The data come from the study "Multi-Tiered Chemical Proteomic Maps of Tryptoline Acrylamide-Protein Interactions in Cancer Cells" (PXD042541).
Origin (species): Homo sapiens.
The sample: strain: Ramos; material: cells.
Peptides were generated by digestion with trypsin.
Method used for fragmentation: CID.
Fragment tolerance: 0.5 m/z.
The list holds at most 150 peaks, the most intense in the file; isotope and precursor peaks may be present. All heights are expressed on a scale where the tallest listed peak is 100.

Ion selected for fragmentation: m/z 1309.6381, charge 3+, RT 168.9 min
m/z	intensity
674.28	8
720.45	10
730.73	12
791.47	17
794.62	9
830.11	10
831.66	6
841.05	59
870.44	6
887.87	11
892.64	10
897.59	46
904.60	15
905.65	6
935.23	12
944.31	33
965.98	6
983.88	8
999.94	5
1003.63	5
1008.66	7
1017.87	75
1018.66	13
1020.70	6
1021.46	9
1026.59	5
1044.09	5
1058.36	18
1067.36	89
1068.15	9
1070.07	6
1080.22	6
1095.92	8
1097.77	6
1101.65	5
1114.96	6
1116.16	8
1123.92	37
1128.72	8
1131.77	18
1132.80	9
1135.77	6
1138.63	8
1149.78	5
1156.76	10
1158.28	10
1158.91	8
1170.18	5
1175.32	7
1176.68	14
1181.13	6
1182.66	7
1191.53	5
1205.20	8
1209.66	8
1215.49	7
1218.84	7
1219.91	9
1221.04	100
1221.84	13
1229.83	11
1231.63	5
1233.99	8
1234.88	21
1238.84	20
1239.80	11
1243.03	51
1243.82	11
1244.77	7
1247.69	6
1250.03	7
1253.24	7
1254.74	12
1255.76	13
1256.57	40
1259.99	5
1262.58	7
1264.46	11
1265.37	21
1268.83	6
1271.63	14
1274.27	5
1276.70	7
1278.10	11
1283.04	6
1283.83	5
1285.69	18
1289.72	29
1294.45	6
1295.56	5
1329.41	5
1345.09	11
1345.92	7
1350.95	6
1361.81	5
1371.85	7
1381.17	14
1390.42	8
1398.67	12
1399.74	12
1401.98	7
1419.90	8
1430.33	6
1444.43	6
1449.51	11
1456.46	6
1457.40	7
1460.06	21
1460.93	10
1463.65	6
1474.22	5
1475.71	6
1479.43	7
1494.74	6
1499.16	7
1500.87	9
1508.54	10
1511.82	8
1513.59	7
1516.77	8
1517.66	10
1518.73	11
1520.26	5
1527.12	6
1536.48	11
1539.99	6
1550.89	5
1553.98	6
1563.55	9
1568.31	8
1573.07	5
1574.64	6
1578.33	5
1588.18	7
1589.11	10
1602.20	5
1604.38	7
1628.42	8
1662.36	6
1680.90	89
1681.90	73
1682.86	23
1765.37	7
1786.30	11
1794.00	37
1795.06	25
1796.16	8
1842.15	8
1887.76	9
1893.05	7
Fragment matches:
720.45 b4
791.47 b5
892.64 y7
904.60 b6
905.65 b6 iso1
935.23 b17-H2O++
944.31 b17++
1017.87 b7 or b18++
1058.36 b19-H2O++
1067.36 b19++
1123.92 b20++
1131.77 b8
1132.80 b8 iso1
1218.84 b9
1234.88 y23++
1238.84 y11
1239.80 y11 iso1
1256.57 b23-H2O++
1265.37 b23++
1398.67 y12
1399.74 y12 iso1
1460.06 b12
1518.73 b28++
1588.18 b14
Top hit: [TMTpro]-DQTAALLNSAGLGAADLFVLPAN[Deamidated]C[Carbamidomethyl]GSSDGC[Carbamidomethyl]EELER (confidence 40%); alternatively [TMTpro]-DQTAALLN[Deamidated]SAGLGAADLFVLPANC[Carbamidomethyl]GSSDGC[Carbamidomethyl]EELER (confidence 10%); alternatively [TMTpro]-DQTAALLNSAGLGAADLFVLPANC[Carbamidomethyl]GSSDGC[Carbamidomethyl]EELER picked at isotope +1 (confidence 5%); alternatively another sequence or form (confidence 45%)